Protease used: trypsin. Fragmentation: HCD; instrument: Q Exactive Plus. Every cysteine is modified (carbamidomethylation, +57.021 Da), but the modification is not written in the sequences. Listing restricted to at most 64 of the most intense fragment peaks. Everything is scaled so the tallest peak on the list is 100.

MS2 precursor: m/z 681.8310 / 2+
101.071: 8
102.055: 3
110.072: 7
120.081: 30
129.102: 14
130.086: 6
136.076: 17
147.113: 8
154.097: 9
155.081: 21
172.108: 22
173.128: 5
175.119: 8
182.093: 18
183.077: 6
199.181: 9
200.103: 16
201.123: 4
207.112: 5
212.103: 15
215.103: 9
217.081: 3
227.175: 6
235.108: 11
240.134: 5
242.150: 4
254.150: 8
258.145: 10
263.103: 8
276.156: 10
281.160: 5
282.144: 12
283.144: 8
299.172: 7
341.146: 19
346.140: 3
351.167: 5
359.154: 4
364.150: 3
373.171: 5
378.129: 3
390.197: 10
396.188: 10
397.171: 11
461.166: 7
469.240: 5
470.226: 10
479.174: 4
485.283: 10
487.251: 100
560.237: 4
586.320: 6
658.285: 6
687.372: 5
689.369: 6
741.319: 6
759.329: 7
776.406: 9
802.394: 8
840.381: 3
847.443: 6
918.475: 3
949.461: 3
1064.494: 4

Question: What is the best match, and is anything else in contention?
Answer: QAVDFDTVPNEK, confident

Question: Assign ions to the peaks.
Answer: 487.251: y4, 120.081: immonium F, 172.108: a2, 341.146: PNE internal, 182.093: b2-H2O, 200.103: b2, 212.103: PN internal, 129.102: y1-H2O, 282.144: b3-NH3, 235.108: DF-CO internal, 397.171: b4-NH3, 390.197: y3, 470.226: y4-NH3, 396.188: b4-H2O, 258.145: y2-H2O, 276.156: y2, 215.103: VD internal, 147.113: y1, 802.394: y7, 101.071: a1, 263.103: DF internal, 299.172: b3, 759.329: b7-H2O, 586.320: y5, 658.285: b6-H2O, 183.077: b2-NH3, 130.086: y1-NH3, 469.240: y4-H2O, 281.160: b3-H2O, 373.171: y3-NH3, 687.372: y6, 173.128: TV-CO internal, 1064.494: y9, 201.123: TV internal, 479.174: DFDT internal, 217.081: DT internal, 364.150: FDT internal, 102.055: immonium E, 949.461: y8, 346.140: FDT-H2O internal, 378.129: DFD internal

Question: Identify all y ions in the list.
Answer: y1, y2, y3, y4, y5, y6, y7, y8 and y9.

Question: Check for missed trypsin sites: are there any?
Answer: Missed cleavages: none.

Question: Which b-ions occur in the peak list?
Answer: b2 and b3.

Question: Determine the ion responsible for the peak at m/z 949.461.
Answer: m/z 949.461 represents y8, namely the last 8 residues (FDTVPNEK), charge 1+.